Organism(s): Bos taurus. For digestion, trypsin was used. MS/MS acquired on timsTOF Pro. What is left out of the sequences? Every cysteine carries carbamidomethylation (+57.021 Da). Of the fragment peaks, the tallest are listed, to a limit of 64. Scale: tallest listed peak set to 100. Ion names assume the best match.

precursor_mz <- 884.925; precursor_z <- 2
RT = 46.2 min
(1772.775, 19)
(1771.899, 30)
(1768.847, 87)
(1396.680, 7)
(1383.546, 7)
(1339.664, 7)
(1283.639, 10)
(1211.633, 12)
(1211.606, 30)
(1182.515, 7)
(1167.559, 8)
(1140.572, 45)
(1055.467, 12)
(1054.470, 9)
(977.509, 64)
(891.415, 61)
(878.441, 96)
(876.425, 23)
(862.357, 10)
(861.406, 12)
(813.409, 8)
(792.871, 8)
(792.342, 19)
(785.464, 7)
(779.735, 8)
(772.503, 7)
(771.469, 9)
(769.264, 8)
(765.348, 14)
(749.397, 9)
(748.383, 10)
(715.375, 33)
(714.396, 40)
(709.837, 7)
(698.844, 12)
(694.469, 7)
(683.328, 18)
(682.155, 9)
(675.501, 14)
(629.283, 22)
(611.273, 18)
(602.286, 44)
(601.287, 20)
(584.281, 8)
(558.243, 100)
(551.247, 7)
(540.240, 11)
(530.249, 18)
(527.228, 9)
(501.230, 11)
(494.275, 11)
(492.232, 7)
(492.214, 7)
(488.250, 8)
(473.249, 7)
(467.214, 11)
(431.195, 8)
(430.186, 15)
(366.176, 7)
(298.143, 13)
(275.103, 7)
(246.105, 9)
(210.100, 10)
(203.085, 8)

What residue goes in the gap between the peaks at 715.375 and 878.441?
Gap 163.066: tyrosine (Y), residue mass 163.063.

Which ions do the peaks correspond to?
m/z 488.250: y4
m/z 602.286: y5 +N
m/z 715.375: y6 +I
m/z 878.441: y7 +Y
m/z 977.509: y8 +V
m/z 1140.572: y9 +Y
m/z 1211.606: y10 +A
m/z 1339.664: y12 +GA
m/z 1396.680: y13 +G
m/z 698.844: y13^2
m/z 748.383: y14^2 +V
m/z 430.186: b5
m/z 558.243: b7 +GA
m/z 629.283: b8 +A
m/z 792.342: b9 +Y
m/z 891.415: b10 +V
m/z 1054.470: b11 +Y
m/z 1167.559: b12 +I
m/z 861.406: y7-NH3
m/z 540.240: b7-H2O
m/z 611.273: b8-H2O
m/z 246.105: a3
m/z 530.249: a7
m/z 601.287: a8
m/z 876.425: p-NH3^2
m/z 1768.847: p

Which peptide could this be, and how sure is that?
{"SGEVGGAAYVYINQQGR": "99%"}

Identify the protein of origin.
Integrin alpha-6 (ITGA6, E1BFQ6), residues 383 to 399.